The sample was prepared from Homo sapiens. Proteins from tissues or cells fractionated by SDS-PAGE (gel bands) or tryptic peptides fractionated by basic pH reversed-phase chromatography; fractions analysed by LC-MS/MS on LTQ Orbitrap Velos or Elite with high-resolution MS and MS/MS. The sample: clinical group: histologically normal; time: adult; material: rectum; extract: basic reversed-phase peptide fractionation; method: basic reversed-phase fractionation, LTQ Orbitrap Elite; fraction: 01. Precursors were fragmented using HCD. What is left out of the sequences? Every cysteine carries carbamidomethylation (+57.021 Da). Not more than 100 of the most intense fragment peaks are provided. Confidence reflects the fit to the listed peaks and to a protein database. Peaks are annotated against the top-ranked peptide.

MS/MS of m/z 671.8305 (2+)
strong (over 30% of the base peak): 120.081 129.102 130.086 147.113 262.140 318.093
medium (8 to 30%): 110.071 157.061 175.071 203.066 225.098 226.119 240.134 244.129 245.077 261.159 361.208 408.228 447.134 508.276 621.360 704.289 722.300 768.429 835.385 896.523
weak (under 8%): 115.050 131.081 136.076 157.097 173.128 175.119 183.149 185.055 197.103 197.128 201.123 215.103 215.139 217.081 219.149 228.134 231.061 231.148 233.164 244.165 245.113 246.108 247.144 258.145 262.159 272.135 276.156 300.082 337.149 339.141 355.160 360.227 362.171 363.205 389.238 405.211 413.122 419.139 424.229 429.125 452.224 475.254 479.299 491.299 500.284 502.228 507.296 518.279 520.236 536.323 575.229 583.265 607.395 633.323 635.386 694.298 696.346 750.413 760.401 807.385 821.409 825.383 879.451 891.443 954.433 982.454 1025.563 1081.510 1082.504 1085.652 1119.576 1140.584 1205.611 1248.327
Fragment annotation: 147.11 is y1, 262.14 is y2, 361.21 is y3, 508.28 is y4, 621.36 is y5, 768.43 is y6, 896.52 is y7, 1025.56 is y8, 1140.58 is y9, 203.07 is b2, 318.09 is b3, 447.13 is b4, 575.23 is b5, 722.30 is b6, 835.39 is b7, 982.45 is b8, 1081.51 is b9, 129.10 is y1-H2O, 130.09 is y1-NH3, 244.13 is y2-H2O, 245.11 is y2-NH3, 750.41 is y6-H2O, 185.06 is b2-H2O, 300.08 is b3-H2O, 429.13 is b4-H2O, 704.29 is b6-H2O, 175.07 is a2, 419.14 is a4, 807.39 is a7, 215.10 is internal VD, 217.08 is internal DE-CO, 219.15 is internal FV-CO, 231.06 is internal DD, 233.16 is internal FL-CO, 240.13 is internal EK-H2O, 245.08 is internal DE, 247.14 is internal FV, 258.15 is internal EK, 261.16 is internal FL, 360.23 is internal LFV, 362.17 is internal FVD, 405.21 is internal EKF, 408.23 is internal FLF, 475.25 is internal LFVD, 507.30 is internal FLFV, 520.24 is internal DEKF, 536.32 is internal KFLF, 120.08 is imm F
Best match: SDDEKFLFVDK
Match probability: 99%
PTMs: none | Formula: C61H91N13O21 | Theoretical neutral mass: 1341.6452 Da | Backbone bonds with an ion: 9 of 10 | Protein: Myosin-11 (MYH11, P35749) | Neutral mass: 1341.646 Da | Residues the ladder does not order: S1-D2